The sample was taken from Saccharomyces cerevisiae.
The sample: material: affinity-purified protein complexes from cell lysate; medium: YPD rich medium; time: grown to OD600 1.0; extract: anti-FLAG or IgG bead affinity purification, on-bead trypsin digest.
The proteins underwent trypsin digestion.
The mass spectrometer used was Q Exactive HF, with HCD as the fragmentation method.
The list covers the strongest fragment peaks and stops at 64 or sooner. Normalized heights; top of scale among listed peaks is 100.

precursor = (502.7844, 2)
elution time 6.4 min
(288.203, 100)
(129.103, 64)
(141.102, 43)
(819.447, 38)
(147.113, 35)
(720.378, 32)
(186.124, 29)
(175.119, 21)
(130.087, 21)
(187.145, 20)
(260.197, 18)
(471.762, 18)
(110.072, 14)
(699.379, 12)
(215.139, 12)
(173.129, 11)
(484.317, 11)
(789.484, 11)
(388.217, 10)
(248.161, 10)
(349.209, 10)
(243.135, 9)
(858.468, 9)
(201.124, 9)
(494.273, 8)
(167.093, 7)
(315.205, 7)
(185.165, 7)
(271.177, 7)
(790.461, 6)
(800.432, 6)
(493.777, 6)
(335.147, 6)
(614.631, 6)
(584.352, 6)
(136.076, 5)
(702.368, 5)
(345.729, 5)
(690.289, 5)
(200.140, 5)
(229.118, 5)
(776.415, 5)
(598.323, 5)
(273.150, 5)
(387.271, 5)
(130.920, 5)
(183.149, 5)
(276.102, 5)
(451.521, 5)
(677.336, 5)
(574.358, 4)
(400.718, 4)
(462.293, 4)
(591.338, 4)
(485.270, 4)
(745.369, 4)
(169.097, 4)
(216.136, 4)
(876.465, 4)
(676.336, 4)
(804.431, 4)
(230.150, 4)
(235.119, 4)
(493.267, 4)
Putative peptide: (cam)-KVEELTTK
Conf.: 75%
Not ruled out: K(cam)VEELTTK [15%]
Taxon: Saccharomyces cerevisiae
Precursor neutral mass: 1003.554 Da
Fragment matches (first sequence): 147.113 is y1; 248.161 is y2; 349.209 is y3; 462.293 is y4; 591.338 is y5; 720.378 is y6; 819.447 is y7; 186.124 is b1; 129.103 is y1-H2O; 130.087 is y1-NH3; 230.150 is y2-H2O; 702.368 is y6-H2O; 493.777 is prec-H2O(2+); 494.273 is prec-NH3(2+)